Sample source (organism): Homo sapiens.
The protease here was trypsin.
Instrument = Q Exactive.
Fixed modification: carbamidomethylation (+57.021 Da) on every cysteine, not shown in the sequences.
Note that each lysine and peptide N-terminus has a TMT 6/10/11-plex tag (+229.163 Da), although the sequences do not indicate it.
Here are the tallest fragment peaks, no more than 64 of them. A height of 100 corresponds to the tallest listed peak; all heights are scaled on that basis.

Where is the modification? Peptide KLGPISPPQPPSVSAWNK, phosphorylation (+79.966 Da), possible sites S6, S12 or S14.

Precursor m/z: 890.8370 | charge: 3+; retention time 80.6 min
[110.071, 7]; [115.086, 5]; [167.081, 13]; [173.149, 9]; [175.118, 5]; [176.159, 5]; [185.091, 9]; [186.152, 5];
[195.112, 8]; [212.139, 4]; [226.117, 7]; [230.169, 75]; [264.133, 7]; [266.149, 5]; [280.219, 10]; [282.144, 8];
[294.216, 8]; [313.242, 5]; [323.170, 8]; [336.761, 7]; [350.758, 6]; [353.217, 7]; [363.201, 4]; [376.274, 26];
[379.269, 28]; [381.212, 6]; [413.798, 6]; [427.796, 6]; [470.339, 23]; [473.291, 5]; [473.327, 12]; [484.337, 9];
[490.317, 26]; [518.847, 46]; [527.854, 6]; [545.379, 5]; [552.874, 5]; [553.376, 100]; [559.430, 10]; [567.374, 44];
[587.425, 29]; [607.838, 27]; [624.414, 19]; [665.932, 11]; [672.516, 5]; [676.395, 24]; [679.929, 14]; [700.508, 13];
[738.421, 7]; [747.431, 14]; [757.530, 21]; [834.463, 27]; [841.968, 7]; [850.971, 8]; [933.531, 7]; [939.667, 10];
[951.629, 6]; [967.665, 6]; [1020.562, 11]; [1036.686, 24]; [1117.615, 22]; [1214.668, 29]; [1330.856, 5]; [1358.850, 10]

Looking at y9^2 at 607.838, y8 at 1117.615 and y9 at 1214.668, the match is with S6, not with S12. The signal assigned to y9^2 at 607.838, y5 at 834.463 and y9 at 1214.668 is compatible with S6 and not with S14. Modified at S6: KLGPIS[+79.9663]PPQPPSVSAWNK.

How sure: 99%
Fragment matches:
167.081,int(PS-H2O)
185.091,int(PS)
195.112,int(PP)
226.117,int(PQ)
230.169,cleaved tag
264.133,int(PPS-H2O)
282.144,int(PPS)
294.216,b1^2
323.170,int(PPQ)
350.758,b2^2
376.274,y1
379.269,b3^2
381.212,int(PPSV)
427.796,b4^2
473.291,y2-NH3
484.337,b5^2
490.317,y2
518.847,b6-H3PO4^2
559.430,a1
567.374,b7-H3PO4^2
587.425,b1
607.838,y9^2
672.516,a2
676.395,y3
679.929,b9-H3PO4^2
700.508,b2
747.431,y4
757.530,b3
834.463,y5
933.531,y6
939.667,a5
967.665,b5
1020.562,y7
1036.686,b6-H3PO4
1117.615,y8
1214.668,y9
1358.850,b9-H3PO4